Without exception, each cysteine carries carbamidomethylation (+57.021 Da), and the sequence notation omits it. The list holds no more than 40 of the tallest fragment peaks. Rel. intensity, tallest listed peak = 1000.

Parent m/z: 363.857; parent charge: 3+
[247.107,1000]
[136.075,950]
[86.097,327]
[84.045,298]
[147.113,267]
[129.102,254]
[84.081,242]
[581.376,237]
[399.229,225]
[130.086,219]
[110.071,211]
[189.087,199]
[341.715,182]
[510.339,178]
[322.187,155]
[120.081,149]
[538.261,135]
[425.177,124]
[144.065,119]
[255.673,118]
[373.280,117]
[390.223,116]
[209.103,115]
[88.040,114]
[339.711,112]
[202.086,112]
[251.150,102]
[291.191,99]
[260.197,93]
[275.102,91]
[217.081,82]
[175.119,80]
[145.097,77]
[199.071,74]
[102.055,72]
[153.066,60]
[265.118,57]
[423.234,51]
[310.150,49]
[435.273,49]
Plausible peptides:
* EYDTAHLLK: 99%
Modified residues: none
Formula: C49H76N12O16
Matched intensity: 75%
Bond coverage: 7 of 8
From protein: Short chain dehydrogenase (RAM_47570, A0A9R0UEA1)
Location: 189-197
Protein's organism: Amycolatopsis mediterranei
Precursor neutral mass: 1088.549 Da
Order taken from the database: E1-Y2
Interpreted peaks:
| m/z | ion |
|---|---|
| 84.045 | immonium E-H2O |
| 84.081 | immonium K-NH3 |
| 86.097 | immonium L/I |
| 88.040 | immonium D |
| 102.055 | a1 |
| 110.071 | immonium H |
| 129.102 | y1-H2O |
| 130.086 | y1-NH3 |
| 136.075 | immonium Y |
| 147.113 | y1 |
| 189.087 | int. DT-CO |
| 199.071 | int. DT-H2O |
| 209.103 | int. AH |
| 217.081 | int. DT |
| 251.150 | int. HL |
| 255.673 | y4^2 |
| 260.197 | y2 |
| 265.118 | a2 |
| 275.102 | b2-H2O |
| 291.191 | y5^2 |
| 310.150 | int. TAH |
| 322.187 | int. AHL |
| 341.715 | y6^2 |
| 373.280 | y3 |
| 390.223 | y7-H2O^2 |
| 399.229 | y7^2 |
| 423.234 | int. TAHL |
| 425.177 | int. DTAH |
| 435.273 | int. AHLL |
| 510.339 | y4 |
| 581.376 | y5 |

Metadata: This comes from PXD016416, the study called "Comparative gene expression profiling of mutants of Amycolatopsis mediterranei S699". In terms of species, the sample is from Amycolatopsis mediterranei S699. Recorded for this sample: material: cells. The enzyme used for digestion was trypsin. Data acquired on Q Exactive.